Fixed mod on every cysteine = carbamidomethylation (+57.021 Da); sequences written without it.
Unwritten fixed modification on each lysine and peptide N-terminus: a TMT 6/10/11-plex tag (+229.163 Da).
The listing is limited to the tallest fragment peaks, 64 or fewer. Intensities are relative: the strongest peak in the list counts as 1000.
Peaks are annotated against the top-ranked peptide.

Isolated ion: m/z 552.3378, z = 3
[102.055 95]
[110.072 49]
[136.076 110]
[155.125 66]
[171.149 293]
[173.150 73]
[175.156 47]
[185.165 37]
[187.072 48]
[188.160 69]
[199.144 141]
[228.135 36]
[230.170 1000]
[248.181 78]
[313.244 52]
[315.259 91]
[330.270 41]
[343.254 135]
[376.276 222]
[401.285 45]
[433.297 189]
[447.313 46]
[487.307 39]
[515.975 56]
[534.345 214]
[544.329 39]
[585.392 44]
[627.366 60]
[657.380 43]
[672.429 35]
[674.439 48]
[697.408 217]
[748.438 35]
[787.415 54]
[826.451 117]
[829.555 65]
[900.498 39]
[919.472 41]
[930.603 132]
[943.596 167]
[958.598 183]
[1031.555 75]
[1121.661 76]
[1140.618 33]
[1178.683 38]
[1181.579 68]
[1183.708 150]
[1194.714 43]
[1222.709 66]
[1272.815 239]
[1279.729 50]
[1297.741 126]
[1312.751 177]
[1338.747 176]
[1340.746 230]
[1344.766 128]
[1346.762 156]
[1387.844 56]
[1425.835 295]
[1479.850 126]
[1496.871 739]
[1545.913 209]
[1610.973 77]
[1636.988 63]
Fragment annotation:
376.276  y(1)
433.297  y(2)
534.345  y(3)
697.408  y(4)
826.451  y(5)
1183.708  y(6)
1312.751  y(7)
343.254  b(1)
829.555  b(3)
958.598  b(4)
1121.661  b(5)
1222.709  b(6)
1279.729  b(7)
315.259  a(1)
930.603  a(4)
1194.714  a(6)
102.055  immonium E
136.076  immonium Y
230.170  cleaved tag
Call: LEKEYTGK (99%)
Modified residues: only the fixed ones | Theoretical neutral mass: 1653.9910 Da | Error: +0.3 ppm | Matched intensity: 42% | Bond coverage: 7 of 7 | Precursor neutral mass: 1653.992 Da

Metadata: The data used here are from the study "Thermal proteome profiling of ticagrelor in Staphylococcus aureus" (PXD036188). Species: Staphylococcus aureus. Recorded for this sample: tmt mix: ticagrelor doses and temperatures (2D thermal proteome profiling). Digestion enzyme: trypsin. Instrument for these spectra: Q Exactive.